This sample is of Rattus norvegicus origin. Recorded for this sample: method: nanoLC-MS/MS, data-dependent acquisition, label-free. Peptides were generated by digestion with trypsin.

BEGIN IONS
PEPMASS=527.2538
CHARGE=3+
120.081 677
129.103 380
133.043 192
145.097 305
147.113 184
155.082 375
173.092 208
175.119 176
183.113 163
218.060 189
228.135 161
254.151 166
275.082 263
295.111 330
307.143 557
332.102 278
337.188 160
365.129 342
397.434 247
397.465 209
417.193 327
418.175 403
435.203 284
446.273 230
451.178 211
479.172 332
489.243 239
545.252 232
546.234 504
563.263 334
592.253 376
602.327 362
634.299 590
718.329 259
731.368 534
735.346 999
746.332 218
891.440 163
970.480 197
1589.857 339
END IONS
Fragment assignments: 147.113 y1 +K, 307.143 y2 +C[+57.0215], 435.203 y3 +Q, 563.263 y4 +Q, 634.299 y5 +A, 735.346 y6 +T, 891.440 y8 +GV, 228.135 b2 +IN, 592.253 b5 +C[+57.0215]GF, 746.332 b7 +PG, 129.103 y1-H2O, 417.193 y3-H2O, 418.175 y3-NH3, 545.252 y4-H2O, 546.234 y4-NH3, 970.480 y9-H2O, 145.097 internal-TA-CO, 155.082 internal-PG, 173.092 internal-TA, 218.060 internal-C[+57.0215]G, 254.151 internal-PGV, 275.082 internal-NC[+57.0215], 332.102 internal-NC[+57.0215]G, 365.129 internal-C[+57.0215]GF, 479.172 internal-NC[+57.0215]GF, 120.081 imm(F), 133.043 imm(C(cam))
Possible sequences:
- INC[+57.0215]GFPGVTAQQC[+57.0215]K (good)
Modifications: carbamidomethylation on C3 and carbamidomethylation on C13 | Molecular formula: C66H106N20O21S2 | Monoisotopic mass: 1578.7283 Da | Precursor error: +7.1 ppm | Explained intensity: 73% | Bonds covered: 10 of 13 | From protein: Trefoil factor 1 (Tff1, Q63467) | Protein positions: 36-49 | Precursor neutral mass: 1578.740 Da